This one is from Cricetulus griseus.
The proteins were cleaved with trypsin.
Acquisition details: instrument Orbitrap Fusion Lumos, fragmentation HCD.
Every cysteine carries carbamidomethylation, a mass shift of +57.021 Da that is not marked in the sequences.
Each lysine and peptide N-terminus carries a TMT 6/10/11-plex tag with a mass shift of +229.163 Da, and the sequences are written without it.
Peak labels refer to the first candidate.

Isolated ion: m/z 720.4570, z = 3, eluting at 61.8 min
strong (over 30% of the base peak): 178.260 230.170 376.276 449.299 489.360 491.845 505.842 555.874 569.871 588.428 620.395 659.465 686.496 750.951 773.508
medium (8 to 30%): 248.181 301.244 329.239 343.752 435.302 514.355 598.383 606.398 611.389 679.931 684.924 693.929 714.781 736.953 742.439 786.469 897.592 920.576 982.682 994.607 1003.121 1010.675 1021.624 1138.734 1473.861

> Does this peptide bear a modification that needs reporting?
Negative.

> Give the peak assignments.
376.276 [y1], 489.360 [y2], 588.428 [y3], 659.465 [y4], 773.508 [y5], 920.576 [y6], 1021.624 [y7], 1473.861 [y11], 329.239 [b1], 686.496 [b2], 343.752 [b2^2+], 897.592 [b4], 449.299 [b4^2+], 1010.675 [b5], 505.842 [b5^2+], 1138.734 [b6], 569.871 [b6^2+], 620.395 [b7^2+], 693.929 [b8^2+], 750.951 [b9^2+], 786.469 [b10^2+], 611.389 [b7-H2O^2+], 684.924 [b8-H2O^2+], 742.439 [b9-NH3^2+], 301.244 [a1], 982.682 [a5], 714.781 [parent-NH3^3+], 230.170 [intact tag]

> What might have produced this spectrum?
#1 VKPNLQTFNAVLK (near certain, 99%)

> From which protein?
Small ribosomal subunit protein mS39 (Ptcd3, A0A8C2LV87), residues 326 to 338.

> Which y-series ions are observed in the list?
y1, y2, y3, y4, y5, y6, y7 and y11.